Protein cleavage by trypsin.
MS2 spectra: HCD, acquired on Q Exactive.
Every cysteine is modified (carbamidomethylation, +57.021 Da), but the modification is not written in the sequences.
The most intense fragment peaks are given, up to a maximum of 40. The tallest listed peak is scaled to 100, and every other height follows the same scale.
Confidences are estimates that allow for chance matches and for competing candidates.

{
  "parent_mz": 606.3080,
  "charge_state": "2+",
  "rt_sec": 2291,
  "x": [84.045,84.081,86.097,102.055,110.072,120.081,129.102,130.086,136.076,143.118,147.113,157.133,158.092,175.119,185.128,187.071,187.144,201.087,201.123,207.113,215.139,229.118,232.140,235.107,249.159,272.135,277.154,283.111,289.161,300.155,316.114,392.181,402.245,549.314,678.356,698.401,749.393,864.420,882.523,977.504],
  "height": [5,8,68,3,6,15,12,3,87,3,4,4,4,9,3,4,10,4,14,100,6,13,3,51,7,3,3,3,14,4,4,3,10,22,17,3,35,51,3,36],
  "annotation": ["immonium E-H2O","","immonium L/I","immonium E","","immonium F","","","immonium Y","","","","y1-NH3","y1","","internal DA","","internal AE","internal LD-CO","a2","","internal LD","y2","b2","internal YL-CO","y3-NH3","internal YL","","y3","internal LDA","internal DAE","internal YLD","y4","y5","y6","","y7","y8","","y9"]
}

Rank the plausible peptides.
AYLDAEFLGGR
Posterior probability: 0.99
Alternative assignments: n/a